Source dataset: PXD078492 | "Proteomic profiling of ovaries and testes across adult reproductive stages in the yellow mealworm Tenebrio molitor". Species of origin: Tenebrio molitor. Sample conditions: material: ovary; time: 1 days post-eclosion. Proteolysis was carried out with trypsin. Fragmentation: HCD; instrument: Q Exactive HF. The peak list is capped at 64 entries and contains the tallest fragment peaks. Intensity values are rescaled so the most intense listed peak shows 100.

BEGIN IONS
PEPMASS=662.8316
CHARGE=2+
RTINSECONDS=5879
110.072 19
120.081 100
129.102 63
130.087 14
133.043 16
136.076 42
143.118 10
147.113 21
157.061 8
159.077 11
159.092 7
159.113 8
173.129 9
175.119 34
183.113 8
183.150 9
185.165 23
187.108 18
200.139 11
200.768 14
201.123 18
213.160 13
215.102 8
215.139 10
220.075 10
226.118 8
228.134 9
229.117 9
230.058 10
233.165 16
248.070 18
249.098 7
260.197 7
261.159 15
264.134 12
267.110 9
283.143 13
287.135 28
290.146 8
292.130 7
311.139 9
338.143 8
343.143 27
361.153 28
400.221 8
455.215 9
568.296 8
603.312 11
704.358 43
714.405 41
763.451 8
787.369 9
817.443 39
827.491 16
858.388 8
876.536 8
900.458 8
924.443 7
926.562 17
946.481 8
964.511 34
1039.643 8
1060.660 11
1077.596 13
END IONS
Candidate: C[+57.0215]SLFITAIEDR - secure, 99%
Modifications: carbamidomethylation on C1
Molecular formula: C57H93N15O19S
Calculated mass: 1323.6493 Da
Mass error: -0.5 ppm
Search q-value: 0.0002
From protein: type I protein arginine methyltransferase (GEV33_010566, A0A8J6HCN5)
Location: 182-192
Precursor neutral mass: 1323.649 Da
Labelled peaks: y1 (175.119), y2 (290.146), y5 (603.312), y6 (704.358), y7 (817.443), y8 (964.511), y9 (1077.596), b2 (248.070), b3 (361.153), y7-H2O²⁺ (400.221), b2-H2O (230.058), b3-H2O (343.143), a1 (133.043), a2 (220.075), Imm-F (120.081)
Likely co-fragmented peptide: TGQIVIPIDELK (2+, m/z 663.39): y1 (147.113), b2 (159.077), y2 (260.197), b3 (287.135), y6 (714.405), y7 (827.491), y8 (926.562), y9 (1039.643)